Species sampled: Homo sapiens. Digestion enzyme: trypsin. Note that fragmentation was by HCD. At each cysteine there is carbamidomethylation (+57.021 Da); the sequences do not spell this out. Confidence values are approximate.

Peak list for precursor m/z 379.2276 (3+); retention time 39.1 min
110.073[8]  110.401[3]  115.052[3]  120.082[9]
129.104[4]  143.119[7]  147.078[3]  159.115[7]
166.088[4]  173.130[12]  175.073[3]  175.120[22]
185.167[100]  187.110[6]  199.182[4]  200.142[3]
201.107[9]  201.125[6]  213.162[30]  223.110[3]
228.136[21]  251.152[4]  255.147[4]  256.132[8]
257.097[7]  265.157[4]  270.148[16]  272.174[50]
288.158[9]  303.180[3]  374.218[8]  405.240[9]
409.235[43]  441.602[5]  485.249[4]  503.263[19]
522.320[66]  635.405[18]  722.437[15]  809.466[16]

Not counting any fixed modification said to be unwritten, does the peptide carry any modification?
Modifications to report: none.

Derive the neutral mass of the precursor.
It comes to 1134.661 Da, via (m/z − 1.00728) × 3.

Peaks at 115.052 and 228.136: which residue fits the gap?
Peak-to-peak difference 113.084; matches leucine or isoleucine (L/I), residue mass 113.084.

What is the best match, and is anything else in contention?
GGLVSSILHPR
Confidence in the match: 0.99
Competing matches: none

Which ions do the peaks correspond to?
110.073: imm H; 115.052: b2; 147.078: int SS-CO; 159.115: int VS-CO; 173.130: int SI-CO; 175.073: int SS; 175.120: y1; 185.167: int LV-CO; 187.110: int VS; 200.142: a3; 201.125: int SI; 213.162: int LV; 228.136: b3; 251.152: int LH; 255.147: y2-NH3; 270.148: int SSI-H2O; 272.174: y2; 288.158: int SSI; 405.240: y7 2+; 409.235: y3; 522.320: y4; 635.405: y5; 722.437: y6; 809.466: y7

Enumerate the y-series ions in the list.
y1, y2, y3, y4, y5, y6 and y7.

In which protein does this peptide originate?
Polyamine-transporting ATPase 13A2 (ATP13A2, Q9NQ11), residues 405 to 415.

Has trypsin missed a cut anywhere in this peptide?
No missed cleavages.

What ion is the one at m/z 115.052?
Peak m/z 115.052 -> b2: the first 2 residues (GG), charge 1+.